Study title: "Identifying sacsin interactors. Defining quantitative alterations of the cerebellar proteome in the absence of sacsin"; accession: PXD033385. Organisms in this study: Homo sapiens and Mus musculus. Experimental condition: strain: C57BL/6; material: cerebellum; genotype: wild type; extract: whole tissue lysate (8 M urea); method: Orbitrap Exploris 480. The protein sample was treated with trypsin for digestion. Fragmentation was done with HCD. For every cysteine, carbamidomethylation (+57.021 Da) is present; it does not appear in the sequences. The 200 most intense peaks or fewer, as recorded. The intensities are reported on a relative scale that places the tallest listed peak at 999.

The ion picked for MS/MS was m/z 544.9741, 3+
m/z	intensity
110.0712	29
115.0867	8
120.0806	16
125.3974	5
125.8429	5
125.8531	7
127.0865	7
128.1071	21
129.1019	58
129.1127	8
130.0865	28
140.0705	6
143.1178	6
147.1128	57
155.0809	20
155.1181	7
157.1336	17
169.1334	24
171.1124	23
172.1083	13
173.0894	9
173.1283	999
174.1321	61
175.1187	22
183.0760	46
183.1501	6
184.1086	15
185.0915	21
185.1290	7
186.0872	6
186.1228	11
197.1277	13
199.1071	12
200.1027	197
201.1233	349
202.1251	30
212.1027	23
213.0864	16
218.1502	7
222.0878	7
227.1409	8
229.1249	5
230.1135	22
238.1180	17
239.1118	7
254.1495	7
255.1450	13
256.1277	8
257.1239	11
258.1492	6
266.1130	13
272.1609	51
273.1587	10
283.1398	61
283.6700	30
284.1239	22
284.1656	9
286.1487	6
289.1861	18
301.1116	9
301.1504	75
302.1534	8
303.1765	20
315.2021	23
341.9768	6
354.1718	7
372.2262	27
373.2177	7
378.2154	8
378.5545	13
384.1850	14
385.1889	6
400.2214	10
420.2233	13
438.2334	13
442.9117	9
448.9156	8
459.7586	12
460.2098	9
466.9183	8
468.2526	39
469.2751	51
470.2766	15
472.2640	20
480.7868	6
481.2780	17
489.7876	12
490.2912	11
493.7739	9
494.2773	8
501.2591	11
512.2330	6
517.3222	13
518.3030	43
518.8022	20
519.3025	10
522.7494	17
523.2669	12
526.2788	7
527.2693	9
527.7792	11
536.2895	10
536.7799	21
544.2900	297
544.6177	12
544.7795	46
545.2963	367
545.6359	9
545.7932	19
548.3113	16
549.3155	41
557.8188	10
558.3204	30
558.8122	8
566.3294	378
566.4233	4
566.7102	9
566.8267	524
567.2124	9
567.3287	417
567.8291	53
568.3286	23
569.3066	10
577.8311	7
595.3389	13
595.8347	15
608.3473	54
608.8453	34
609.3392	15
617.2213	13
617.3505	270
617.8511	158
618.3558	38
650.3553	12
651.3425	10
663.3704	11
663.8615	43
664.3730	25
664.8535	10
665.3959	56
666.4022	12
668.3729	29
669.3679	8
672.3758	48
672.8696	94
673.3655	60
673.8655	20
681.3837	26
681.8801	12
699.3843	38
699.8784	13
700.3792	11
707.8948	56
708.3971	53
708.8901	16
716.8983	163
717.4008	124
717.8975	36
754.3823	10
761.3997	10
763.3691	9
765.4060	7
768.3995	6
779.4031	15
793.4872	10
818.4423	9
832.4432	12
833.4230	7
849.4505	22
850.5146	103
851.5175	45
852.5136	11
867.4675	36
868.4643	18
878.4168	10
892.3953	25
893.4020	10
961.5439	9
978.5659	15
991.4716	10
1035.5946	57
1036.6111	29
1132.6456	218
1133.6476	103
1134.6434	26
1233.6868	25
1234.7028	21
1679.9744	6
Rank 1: SLAQTPGQGKVPPGPAK 0.99
Mods: none; Elemental formula: C72H121N21O22; Monoisotopic mass: 1631.8995 Da; Precursor error: +0.6 ppm; Intensity explained: 74%; Bonds covered: 15 of 16; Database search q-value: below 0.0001; Protein match: Protein piccolo (Pclo, Q9QYX7); Residues: 328-344; Protein's organism: Mus musculus; Measured neutral mass: 1631.900 Da
Ions assigned:
- y1 +K, 147.1128
- y2 +A, 218.1502
- y3 +P, 315.2021
- y4 +G, 372.2262
- y5 +P, 469.2751
- y6 +P, 566.3294
- y6 2+, 283.6700
- y7 +V, 665.3959
- y8 +K, 793.4872
- y9 +G, 850.5146
- y10 +Q, 978.5659
- y10 2+, 489.7876
- y11 +G, 1035.5946
- y11 2+, 518.3030
- y12 +P, 1132.6456
- y12 2+, 566.8267
- y13 +T, 1233.6868
- y13 2+, 617.3505
- y14 2+ +Q, 681.3837
- y15 2+ +A, 716.8983
- b2 +SL, 201.1233
- b3 +A, 272.1609
- b4 +Q, 400.2214
- b5 +T, 501.2591
- y1-H2O, 129.1019
- y1-NH3, 130.0865
- y10-NH3, 961.5439
- y10-NH3 2+, 481.2780
- y12-NH3 2+, 558.3204
- y13-H2O 2+, 608.3473
- y14-H2O 2+, 672.3758
- y14-NH3 2+, 672.8696
- y15-H2O 2+, 707.8948
- b3-H2O, 254.1495
- b14-NH3 2+, 651.3425
- b15-H2O 2+, 699.3843
- a2, 173.1283
- internal PG-CO, 127.0865
- internal PG, 155.0809
- internal LA-CO, 157.1336
- internal VP-CO, 169.1334
- internal TP-CO, 171.1124
- internal AQ-CO, 172.1083
- internal LA, 185.1290
- internal GQ, 186.0872
- internal GK, 186.1228
- internal VP, 197.1277
- internal TP, 199.1071
- internal AQ, 200.1027
- internal QT-H2O, 212.1027
- internal QT, 230.1135
- internal TPG-H2O, 238.1180
- internal TPG, 256.1277
- internal PGQ, 283.1398
- internal AQT, 301.1504
- internal QTPG, 384.1850
- internal PPGPA, 420.2233
- internal PGQGK, 468.2526
- internal PGQGKV, 567.3287
- a2 iso1, 174.1321
- b2 iso1, 202.1251
- internal AQT iso1, 302.1534
- internal QTPG iso1, 385.1889
- y5 iso1, 470.2766
- y10 2+ iso1, 490.2912
- y11 2+ iso1, 518.8022
- y11 2+ iso2, 519.3025
- internal PGQGKV iso1, 568.3286
- y13-H2O 2+ iso1, 608.8453
- y13 2+ iso1, 617.8511
- y13 2+ iso2, 618.3558
- y7 iso1, 666.4022
- y14-NH3 2+ iso1, 673.3655
- y14-NH3 2+ iso2, 673.8655
- y14 2+ iso1, 681.8801
- y15-H2O 2+ iso1, 708.3971
- y15 2+ iso1, 717.4008
- y15 2+ iso2, 717.8975
- y9 iso1, 851.5175
- y9 iso2, 852.5136
- y12 iso1, 1133.6476
- y12 iso2, 1134.6434